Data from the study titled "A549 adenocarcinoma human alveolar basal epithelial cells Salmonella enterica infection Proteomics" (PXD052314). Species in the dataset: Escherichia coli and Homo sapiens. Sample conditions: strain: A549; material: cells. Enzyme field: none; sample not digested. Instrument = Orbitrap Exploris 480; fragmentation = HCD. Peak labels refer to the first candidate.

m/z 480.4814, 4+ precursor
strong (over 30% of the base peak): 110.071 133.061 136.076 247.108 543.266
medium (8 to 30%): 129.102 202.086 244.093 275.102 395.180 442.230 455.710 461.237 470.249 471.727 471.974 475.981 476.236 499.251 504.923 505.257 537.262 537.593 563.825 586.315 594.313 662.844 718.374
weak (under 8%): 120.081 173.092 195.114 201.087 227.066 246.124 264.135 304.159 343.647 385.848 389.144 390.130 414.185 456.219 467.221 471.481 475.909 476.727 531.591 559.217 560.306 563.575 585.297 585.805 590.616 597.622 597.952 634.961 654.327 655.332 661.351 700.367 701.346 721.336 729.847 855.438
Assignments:
| m/z | ion |
|---|---|
| 136.08 | imm(Y) |
| 110.07 | imm(H) |
| 543.27 | y15^3 |
| 133.06 | y1 |
| 476.24 | parent-H2O^4 13C |
| 718.37 | y7 |
| 594.31 | y11^2 |
| 442.23 | y12^3 |
| 475.98 | parent-H2O^4 |
| 505.26 | y14^3 13C |
| 504.92 | y14^3 |
| 662.84 | y12^2 |
| 275.10 | b2-NH3 |
| 470.25 | int HGKF |
| 244.09 | y2-H2O |
| 461.24 | y4 |
| 560.31 | y5 |
| 120.08 | imm(F) |
| 597.95 | y16^3 13C |
| 475.91 | y13^3 |
| 721.34 | b13-NH3^2 |
| 585.81 | y11-NH3^2 |
| 201.09 | int AE |
| 661.35 | y6 |
| 389.14 | b3-H2O |
| 654.33 | y12-NH3^2 |
| 264.14 | a2 |
| 597.62 | y16^3 |
| 729.85 | b13^2 |
| 390.13 | b3-NH3 |
| 855.44 | y8 |
| 701.35 | y7-NH3 |
| 173.09 | int AE-CO |
| 700.37 | y7-H2O |
Call: QYDSTHGKFHGTVKAEN
Reliability: secure
Monoisotopic mass: 1917.8969 Da
Precursor mass error: -0.2 ppm
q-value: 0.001
Taxon: Homo sapiens
Precursor neutral mass: 1917.896 Da
Stretches of unproven order: G7-F9, K14-E16